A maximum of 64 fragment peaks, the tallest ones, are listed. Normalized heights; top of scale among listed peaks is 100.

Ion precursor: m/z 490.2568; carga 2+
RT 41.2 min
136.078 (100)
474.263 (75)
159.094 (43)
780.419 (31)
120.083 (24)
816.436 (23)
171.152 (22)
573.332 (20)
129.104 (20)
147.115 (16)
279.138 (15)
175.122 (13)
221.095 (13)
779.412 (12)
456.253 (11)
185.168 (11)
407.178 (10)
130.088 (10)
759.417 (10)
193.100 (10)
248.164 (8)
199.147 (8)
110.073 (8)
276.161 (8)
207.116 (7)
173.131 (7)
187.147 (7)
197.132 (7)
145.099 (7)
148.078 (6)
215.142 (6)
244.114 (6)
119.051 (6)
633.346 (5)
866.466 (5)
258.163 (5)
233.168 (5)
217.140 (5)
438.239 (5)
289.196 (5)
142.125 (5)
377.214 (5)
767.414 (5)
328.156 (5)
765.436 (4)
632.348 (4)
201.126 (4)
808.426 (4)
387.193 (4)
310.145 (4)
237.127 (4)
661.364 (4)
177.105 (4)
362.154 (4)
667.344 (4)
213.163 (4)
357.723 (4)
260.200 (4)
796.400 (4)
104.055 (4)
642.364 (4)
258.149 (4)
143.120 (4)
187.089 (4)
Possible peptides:
  YGWVPTEK, secure
PTMs: none
Mass error: +18.3 ppm
Bond coverage: 6 of 7
Observed mass: 978.499 Da
Assignments:
136.078 (100) (immonium Y)
474.263 (75) (y4)
159.094 (43) (immonium W)
780.419 (31) (?)
120.083 (24) (?)
816.436 (23) (y7)
171.152 (22) (?)
573.332 (20) (y5)
129.104 (20) (y1-H2O)
147.115 (16) (y1)
279.138 (15) (?)
175.122 (13) (?)
221.095 (13) (b2)
779.412 (12) (?)
456.253 (11) (y4-H2O)
185.168 (11) (?)
407.178 (10) (b3)
130.088 (10) (y1-NH3)
759.417 (10) (y6)
193.100 (10) (a2)
248.164 (8) (?)
199.147 (8) (?)
110.073 (8) (?)
276.161 (8) (y2)
207.116 (7) (?)
173.131 (7) (?)
187.147 (7) (?)
197.132 (7) (internal VP)
145.099 (7) (?)
148.078 (6) (?)
215.142 (6) (?)
244.114 (6) (internal GW)
119.051 (6) (?)
633.346 (5) (?)
866.466 (5) (?)
258.163 (5) (?)
233.168 (5) (?)
217.140 (5) (?)
438.239 (5) (?)
289.196 (5) (?)
142.125 (5) (?)
377.214 (5) (?)
767.414 (5) (?)
328.156 (5) (internal PTE)
765.436 (4) (?)
632.348 (4) (?)
201.126 (4) (?)
808.426 (4) (?)
387.193 (4) (?)
310.145 (4) (internal PTE-H2O)
237.127 (4) (?)
661.364 (4) (?)
177.105 (4) (?)
362.154 (4) (?)
667.344 (4) (?)
213.163 (4) (?)
357.723 (4) (?)
260.200 (4) (?)
796.400 (4) (?)
104.055 (4) (?)
642.364 (4) (?)
258.149 (4) (y2-H2O)
143.120 (4) (?)
187.089 (4) (?)

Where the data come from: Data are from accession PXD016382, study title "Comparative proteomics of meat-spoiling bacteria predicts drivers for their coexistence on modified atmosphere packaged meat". The sample: material: bacterial cells; medium: meat simulation medium; time: exponential growth phase. Protein cleavage by trypsin. Instrument and fragmentation method: Q Exactive HF-X, HCD.